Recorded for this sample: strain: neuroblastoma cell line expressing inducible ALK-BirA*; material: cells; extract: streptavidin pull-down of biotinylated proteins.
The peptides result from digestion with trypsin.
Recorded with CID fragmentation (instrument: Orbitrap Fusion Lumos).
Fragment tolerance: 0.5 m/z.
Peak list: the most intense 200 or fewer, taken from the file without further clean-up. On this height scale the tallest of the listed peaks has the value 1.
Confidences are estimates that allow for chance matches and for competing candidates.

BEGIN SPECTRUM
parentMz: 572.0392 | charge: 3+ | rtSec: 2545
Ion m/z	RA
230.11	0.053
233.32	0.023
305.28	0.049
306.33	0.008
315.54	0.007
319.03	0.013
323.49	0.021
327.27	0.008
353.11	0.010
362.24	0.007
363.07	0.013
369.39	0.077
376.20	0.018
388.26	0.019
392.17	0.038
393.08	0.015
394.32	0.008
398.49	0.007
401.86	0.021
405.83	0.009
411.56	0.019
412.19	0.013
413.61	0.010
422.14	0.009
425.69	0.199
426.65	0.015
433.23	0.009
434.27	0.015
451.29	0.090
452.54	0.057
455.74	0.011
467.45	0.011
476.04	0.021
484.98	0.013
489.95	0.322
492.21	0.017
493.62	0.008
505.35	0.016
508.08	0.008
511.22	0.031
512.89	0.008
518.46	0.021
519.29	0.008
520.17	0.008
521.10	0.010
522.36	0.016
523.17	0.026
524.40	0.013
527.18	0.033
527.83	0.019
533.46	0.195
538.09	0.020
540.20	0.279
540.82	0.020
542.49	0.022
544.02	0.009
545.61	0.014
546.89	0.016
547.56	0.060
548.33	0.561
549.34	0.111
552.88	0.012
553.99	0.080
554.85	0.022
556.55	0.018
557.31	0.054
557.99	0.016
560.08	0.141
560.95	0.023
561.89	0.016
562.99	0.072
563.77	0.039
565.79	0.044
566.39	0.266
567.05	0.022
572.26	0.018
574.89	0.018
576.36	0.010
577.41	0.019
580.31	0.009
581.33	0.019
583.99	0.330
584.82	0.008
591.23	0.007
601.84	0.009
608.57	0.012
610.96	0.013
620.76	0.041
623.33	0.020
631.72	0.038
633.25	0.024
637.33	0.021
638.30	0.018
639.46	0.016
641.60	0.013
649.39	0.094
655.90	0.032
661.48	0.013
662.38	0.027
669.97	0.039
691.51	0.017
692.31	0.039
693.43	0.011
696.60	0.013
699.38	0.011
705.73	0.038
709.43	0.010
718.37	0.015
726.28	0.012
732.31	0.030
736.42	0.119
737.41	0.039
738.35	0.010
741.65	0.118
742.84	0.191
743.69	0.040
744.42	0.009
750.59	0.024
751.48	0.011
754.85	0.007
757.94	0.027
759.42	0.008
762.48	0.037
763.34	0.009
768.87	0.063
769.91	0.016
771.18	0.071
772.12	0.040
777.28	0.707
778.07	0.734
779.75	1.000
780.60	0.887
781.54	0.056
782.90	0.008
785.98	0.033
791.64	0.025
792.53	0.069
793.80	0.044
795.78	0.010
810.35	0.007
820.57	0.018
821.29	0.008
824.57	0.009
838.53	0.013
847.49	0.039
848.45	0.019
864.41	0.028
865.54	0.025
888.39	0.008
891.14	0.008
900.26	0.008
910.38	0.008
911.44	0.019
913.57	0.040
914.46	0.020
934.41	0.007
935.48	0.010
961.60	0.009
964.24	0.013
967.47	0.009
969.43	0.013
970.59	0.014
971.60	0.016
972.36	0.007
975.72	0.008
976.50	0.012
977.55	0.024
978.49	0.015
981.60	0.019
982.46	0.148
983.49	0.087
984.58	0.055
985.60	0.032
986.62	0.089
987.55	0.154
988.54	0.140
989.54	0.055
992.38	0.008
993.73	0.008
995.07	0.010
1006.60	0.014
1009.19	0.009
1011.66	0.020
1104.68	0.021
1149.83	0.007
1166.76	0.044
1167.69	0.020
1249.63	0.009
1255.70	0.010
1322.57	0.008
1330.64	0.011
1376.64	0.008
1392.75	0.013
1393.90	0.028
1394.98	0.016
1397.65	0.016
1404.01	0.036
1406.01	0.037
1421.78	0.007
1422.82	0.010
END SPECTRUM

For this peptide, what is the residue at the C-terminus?
Lysine, i.e. K.

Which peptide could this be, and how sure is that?
(+304.21)-K(+304.21)LQSTPK(+304.21)
Est. probability: 0.99

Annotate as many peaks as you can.
- 451.29: y1
- 548.33: y2
- 649.39: y3
- 736.42: y4
- 864.41: y5
- 977.55: y6
- 425.69: b2 2+
- 533.46: b4 2+
- 1166.76: b5
- 583.99: b5 2+
- 566.39: precursor-H2O 3+
- 549.34: y2 isotope
- 978.49: y6 isotope
- 1167.69: b5 isotope

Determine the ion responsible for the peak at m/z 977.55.
m/z 977.55, ion y6, the last 6 residues (LQSTPK), charge 1+.

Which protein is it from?
ATP-dependent RNA helicase DHX29 (DHX29, Q7Z478), residues 555 to 561.